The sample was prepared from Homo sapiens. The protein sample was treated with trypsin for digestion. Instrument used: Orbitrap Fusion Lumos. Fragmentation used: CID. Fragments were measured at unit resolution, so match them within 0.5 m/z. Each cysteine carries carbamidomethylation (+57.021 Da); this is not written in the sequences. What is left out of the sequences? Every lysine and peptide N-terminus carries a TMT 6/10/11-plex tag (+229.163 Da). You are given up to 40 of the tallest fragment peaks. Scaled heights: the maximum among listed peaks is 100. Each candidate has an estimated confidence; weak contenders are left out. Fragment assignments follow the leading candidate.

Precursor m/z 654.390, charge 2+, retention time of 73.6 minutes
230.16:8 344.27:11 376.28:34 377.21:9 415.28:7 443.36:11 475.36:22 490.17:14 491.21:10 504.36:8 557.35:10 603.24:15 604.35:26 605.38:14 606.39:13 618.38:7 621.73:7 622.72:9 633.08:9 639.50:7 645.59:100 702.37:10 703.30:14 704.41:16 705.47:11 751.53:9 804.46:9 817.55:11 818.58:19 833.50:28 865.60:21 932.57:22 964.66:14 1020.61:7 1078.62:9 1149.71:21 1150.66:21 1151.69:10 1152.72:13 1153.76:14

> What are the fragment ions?
376.28  y1 +K
475.36  y2 +V
604.35  y3 +E
751.53  y4 +F
865.60  y5 +N
964.66  y6 +V
344.27  b1 +N
443.36  b2 +V
557.35  b3 +N
704.41  b4 +F
833.50  b5 +E
932.57  b6 +V
415.28  a2
645.59  precursor-H2O^2
377.21  y1 M+1
605.38  y3 M+1

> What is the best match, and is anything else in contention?
* NVNFEVK (0.99)

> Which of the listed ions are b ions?
b1, b2, b3, b4, b5 and b6.

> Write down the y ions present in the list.
y1, y2, y3, y4, y5 and y6.